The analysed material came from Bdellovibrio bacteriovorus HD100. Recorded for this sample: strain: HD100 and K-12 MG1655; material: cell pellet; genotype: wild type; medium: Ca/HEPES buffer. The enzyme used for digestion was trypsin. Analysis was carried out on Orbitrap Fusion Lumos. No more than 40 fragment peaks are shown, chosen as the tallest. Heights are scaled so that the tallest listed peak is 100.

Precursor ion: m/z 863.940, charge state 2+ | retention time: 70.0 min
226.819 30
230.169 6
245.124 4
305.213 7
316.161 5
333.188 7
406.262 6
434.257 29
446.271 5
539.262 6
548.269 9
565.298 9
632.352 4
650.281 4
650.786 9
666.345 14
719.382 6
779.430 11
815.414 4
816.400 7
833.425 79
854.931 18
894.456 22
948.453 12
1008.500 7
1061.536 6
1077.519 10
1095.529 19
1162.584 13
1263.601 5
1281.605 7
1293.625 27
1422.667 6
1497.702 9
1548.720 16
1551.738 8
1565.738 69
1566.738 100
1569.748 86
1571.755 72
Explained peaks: y2-NH3 (245.124), whole tag (305.213), y3-NH3 (316.161), y3 (333.188), a1 (406.262), b1 (434.257), y4 (446.271), b2 (565.298), y5 (632.352), b3 (666.345), y6 (719.382), b4 (779.430), y7-H2O (815.414), y7-NH3 (816.400), y7 (833.425), precursor-H2O^2+ (854.931), b5 (894.456), y8 (948.453), b6 (1008.500), y9 (1061.536), b7-H2O (1077.519), b7 (1095.529), y10 (1162.584), b8-H2O (1263.601), b8 (1281.605), y11 (1293.625)
Likeliest peptide: [TMTpro]-EMTIDNSWIASR (confident, 99%)
Modified residues: a TMTpro tag on the N-terminus; Elemental formula: C68[13C]7H120N18[15N]2O24S; Explained intensity: 44%; Bond coverage: 9 of 11; Protein's organism: Bdellovibrio bacteriovorus; Observed mass: 1725.865 Da; Stretches of unproven order: A10-R12